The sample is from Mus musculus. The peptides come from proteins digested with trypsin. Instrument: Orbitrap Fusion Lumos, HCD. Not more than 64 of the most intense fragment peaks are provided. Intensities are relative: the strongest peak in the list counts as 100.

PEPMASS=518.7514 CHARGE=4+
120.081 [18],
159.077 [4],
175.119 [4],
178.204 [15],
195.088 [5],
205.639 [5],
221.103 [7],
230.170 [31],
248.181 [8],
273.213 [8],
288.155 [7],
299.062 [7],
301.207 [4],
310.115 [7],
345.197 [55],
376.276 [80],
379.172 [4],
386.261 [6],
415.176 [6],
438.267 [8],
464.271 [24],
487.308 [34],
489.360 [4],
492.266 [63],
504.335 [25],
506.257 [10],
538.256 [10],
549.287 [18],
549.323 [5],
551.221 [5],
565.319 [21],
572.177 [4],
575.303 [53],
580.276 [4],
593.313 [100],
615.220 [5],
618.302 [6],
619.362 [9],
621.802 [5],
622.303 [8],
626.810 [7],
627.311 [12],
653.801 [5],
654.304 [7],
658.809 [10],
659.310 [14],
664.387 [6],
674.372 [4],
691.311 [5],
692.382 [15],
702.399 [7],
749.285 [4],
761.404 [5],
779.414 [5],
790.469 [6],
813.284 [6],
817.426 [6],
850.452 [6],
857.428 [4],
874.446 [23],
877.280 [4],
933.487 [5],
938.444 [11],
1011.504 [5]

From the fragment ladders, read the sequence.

Precursor: m/z 518.7514; charge: 4+; neutral mass: 2070.976 Da.

y series (read from the C-terminus; start 19.018, water plus a proton):
y1 376.276: +357.258 = K(+229.16)
y2 504.335: +128.059 = Q
y3 619.362: +115.027 = D
y? 938.444: +319.082 = residues not identified by this step
From the last y ion to the intact peptide (MH+): 1133.54 = residues not identified by this step

b-ion series, N-terminus onward, starting at 1.007 (a proton):
b1 345.197: +344.190 = D with the terminal +229.16
b2 492.266: +147.069 = F
b3 593.313: +101.047 = T
b4 692.382: +99.069 = V
b5 779.414: +87.032 = S
b6 850.452: +71.038 = A

b 850.452 plus y 938.444 differs from the neutral mass plus two protons by 284.10 = a gap that fits H + M(+15.99) (order open)

Sequence with mass gaps: [TMT6plex]-DFTVSA[gap 284.10][gap 319.082]DQK[TMT6plex].

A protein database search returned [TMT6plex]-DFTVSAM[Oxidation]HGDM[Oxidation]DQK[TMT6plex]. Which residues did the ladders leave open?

284.10: M[Oxidation]H, 284.094 by calculation
319.082: GDM[Oxidation], 319.084 by calculation
Whole peptide: calculated 2070.976 Da, measured 2070.976.

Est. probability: 99%
Fragment matches: 376.276 y1, 504.335 y2, 619.362 y3, 938.444 y6, 538.256 y7^2, 345.197 b1, 492.266 b2, 593.313 b3, 692.382 b4, 779.414 b5, 850.452 b6, 653.801 b10^2, 487.308 y2-17, 702.399 y4-64, 817.426 y5-64, 874.446 y6-64, 1011.504 y7-64, 506.257 y7-64^2, 575.303 b3-18, 674.372 b4-18, 761.404 b5-18, 933.487 b7-64, 464.271 a2, 565.319 a3, 664.387 a4, 159.077 internal-SA, 195.088 internal-HG, 288.155 internal-TVS, 310.115 internal-HGD, 120.081 imm F, 230.170 tag ion, 654.304 b10^2+i